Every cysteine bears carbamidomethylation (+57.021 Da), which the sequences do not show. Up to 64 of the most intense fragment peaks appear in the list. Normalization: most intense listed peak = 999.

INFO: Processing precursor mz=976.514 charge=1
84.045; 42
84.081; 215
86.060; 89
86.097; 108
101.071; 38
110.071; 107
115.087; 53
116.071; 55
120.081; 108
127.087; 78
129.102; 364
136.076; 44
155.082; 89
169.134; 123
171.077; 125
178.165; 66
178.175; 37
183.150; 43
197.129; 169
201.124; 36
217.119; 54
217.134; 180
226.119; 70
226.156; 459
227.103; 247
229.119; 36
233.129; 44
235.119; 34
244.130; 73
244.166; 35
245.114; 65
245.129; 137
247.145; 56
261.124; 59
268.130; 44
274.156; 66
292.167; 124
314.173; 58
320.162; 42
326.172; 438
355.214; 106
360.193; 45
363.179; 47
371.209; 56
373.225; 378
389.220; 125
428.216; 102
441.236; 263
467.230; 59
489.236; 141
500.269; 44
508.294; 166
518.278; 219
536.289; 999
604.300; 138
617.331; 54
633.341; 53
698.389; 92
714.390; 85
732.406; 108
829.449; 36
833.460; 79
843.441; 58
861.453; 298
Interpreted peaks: 116.07 [y1 +P], 245.11 [y2 +E], 441.24 [y4 +PV], 604.30 [y5 +Y], 829.45 [y7 +PK], 245.13 [b2 +FP], 373.23 [b3 +K], 536.29 [b4 +Y], 633.34 [b5 +P], 732.41 [b6 +V], 861.45 [b7 +E], 227.10 [y2-H2O], 326.17 [y3-H2O], 518.28 [b4-H2O], 843.44 [b7-H2O], 217.13 [a2], 508.29 [a4], 833.46 [a7], 360.19 [YPV internal], 389.22 [PKY internal], 489.24 [YPVE internal], 84.05 [E-H2O immonium], 84.08 [K-NH3 immonium], 120.08 [F immonium], 136.08 [Y immonium]
Sequence: FPKYPVEP (98%)
Monoisotopic mass: 975.5066 Da | Share of listed intensity explained: 58% | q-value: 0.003 | Order not shown by the fragments: none

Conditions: The sample was prepared from Faecalibacterium duncaniae. Experimental condition: strain: A2-165; medium: BHIS-GAC (brain heart infusion, yeast extract, glucose, acetate, cysteine); material: culture supernatant; extract: Oasis HLB solid-phase extraction, 10 kDa filtrate (peptides); time: 25 h (late stationary phase). Protease digestion: not performed. Precursors were fragmented using HCD; instrument: Orbitrap Fusion Lumos.